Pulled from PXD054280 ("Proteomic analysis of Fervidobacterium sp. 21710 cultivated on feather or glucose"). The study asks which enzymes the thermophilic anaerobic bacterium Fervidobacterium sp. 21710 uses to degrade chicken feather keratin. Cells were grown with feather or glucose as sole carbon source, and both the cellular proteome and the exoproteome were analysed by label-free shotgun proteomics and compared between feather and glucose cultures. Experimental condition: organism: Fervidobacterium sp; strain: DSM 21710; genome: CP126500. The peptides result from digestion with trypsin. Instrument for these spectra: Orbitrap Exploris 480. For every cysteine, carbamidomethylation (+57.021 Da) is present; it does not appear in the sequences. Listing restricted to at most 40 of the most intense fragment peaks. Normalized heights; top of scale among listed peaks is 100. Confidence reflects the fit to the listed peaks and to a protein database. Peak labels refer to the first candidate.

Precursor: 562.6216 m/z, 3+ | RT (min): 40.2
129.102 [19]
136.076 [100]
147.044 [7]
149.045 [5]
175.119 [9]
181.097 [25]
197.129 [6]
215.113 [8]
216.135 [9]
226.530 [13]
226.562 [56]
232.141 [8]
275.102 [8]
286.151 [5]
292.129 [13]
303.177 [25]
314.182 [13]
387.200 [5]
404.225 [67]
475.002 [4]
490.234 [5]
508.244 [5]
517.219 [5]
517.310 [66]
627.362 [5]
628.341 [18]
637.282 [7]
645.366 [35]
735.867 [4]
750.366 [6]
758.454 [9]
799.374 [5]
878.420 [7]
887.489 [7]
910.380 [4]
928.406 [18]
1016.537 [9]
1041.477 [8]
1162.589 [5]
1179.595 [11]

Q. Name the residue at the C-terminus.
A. Arginine (R).

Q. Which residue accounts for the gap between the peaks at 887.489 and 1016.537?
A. Subtraction gives 129.048, which matches the residue mass of glutamate (E) (129.043).

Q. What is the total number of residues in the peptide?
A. Length: 14 residues.

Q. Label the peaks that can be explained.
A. [(136.076, "Y immonium"), (175.119, "y1"), (215.113, "y2-NH3"), (216.135, "int SK"), (232.141, "y2"), (275.102, "b2-NH3"), (286.151, "y3-NH3"), (292.129, "b2"), (303.177, "y3"), (314.182, "y6-H2O 2+"), (387.200, "y4-NH3"), (404.225, "y4"), (490.234, "b4-NH3"), (508.244, "int SKYE"), (517.310, "y5"), (627.362, "y6-H2O"), (628.341, "y6-NH3"), (645.366, "y6"), (758.454, "y7"), (887.489, "y8"), (928.406, "b7"), (1016.537, "y9"), (1041.477, "b8"), (1162.589, "y10-NH3"), (1179.595, "y10")]

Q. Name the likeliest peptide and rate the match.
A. YQSKYEELQITAGR - firm, 99%

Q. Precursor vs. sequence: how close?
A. m/z calculated: 562.6213. Resulting error: +0.5 ppm.

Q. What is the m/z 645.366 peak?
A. The ion observed at m/z 645.366 is y6. It represents the last 6 residues (QITAGR), charge 1+.